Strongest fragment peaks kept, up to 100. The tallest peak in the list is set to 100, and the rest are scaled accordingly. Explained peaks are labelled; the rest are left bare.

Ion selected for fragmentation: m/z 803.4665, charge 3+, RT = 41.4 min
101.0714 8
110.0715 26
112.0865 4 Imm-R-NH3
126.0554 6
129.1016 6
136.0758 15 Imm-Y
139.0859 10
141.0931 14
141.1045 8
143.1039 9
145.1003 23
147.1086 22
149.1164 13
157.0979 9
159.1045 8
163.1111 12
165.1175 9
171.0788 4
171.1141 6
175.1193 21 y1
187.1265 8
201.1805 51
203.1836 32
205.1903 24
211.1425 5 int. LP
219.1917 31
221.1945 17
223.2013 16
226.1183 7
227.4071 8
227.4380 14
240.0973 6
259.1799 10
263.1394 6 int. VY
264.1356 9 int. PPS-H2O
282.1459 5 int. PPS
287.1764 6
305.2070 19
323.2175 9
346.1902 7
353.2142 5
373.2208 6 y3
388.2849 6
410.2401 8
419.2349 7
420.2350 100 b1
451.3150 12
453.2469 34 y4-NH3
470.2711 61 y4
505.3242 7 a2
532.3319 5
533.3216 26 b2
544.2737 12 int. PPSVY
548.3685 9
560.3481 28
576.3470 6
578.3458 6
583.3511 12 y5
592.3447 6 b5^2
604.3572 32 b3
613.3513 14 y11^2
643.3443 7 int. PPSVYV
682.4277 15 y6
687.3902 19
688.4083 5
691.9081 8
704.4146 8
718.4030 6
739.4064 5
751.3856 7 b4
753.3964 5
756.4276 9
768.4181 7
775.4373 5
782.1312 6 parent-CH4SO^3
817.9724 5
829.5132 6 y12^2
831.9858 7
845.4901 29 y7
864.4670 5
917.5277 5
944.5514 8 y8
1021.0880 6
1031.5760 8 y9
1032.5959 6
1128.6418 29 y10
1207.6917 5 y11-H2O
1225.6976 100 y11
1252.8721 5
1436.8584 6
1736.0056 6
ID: (itraq8)-DIAM(ox)K(itraq8)PPSVYVLPPTR (prob. 99%)
Modifications: an iTRAQ 8-plex tag on the N-terminus, oxidation on M4 and an iTRAQ 8-plex tag on K5; Matched intensity: 47%; Bonds covered: 14 of 15

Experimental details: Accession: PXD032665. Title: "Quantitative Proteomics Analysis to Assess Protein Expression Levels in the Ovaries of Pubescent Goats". organism=Capra hircus. The sample: strain: Anhui white goat; material: ovary; itraq mix: prepubertal and pubertal ovaries. Digestion: trypsin. MS/MS acquired on Q Exactive HF.